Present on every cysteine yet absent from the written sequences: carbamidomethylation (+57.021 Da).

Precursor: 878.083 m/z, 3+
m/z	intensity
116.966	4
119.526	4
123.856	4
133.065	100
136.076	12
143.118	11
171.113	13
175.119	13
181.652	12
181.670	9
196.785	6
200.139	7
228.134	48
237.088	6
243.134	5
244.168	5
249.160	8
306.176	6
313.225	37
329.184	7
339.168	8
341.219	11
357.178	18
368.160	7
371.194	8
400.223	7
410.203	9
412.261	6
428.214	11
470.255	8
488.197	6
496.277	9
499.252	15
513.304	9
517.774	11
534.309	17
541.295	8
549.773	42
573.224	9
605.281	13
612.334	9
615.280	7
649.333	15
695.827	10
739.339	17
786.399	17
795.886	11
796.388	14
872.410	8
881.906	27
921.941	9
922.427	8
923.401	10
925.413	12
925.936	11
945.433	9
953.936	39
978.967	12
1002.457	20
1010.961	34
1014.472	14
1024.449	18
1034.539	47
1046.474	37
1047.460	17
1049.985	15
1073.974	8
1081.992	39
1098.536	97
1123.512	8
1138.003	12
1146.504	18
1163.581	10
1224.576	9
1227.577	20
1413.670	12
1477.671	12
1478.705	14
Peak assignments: immonium Y at 136.076 | a2 at 143.118 | b2 at 171.113 | y1 at 175.119 | a3 at 200.139 | b3 at 228.134 | internal LE at 243.134 | a4 at 313.225 | b4 at 341.219 | internal GGLE at 357.178 | internal GLEA at 371.194 | b5 at 470.255 | a6 at 513.304 | y9-CH4SO^2+ at 517.774 | y4 at 534.309 | b6 at 541.295 | y9^2+ at 549.773 | y10-H2O^2+ at 605.281 | b7 at 612.334 | y5 at 649.333 | y11^2+ at 695.827 | y12^2+ at 739.339 | y6 at 786.399 | y13^2+ at 795.886 | y13^2+ M+1 at 796.388 | precursor-NH3^3+ at 872.410 | y15^2+ at 881.906 | y17-CH4SO^2+ at 921.941 | y16^2+ at 925.413 | y17-NH3^2+ at 945.433 | y17^2+ at 953.936 | y18^2+ at 1010.961 | y19-CH4SO^2+ at 1014.472 | y9-CH4SO at 1034.539 | y19^2+ at 1046.474 | y20^2+ at 1081.992 | y9 at 1098.536 | y21-NH3^2+ at 1138.003 | y21^2+ at 1146.504 | y10-CH4SO at 1163.581 | b14-H2O at 1224.576 | y10 at 1227.577 | y12-CH4SO at 1413.670 | y12 at 1477.671
Match: IGGLEAANGSGDISYEPTNHDLM(ox)VR, firm
Share of listed intensity explained: 68%
Cleavages seen: 18 of 24

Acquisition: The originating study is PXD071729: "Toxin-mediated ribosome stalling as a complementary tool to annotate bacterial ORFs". Taxonomy: Mycobacterium tuberculosis H37Rv. Proteolytic enzyme: trypsin. MS used: Orbitrap Eclipse.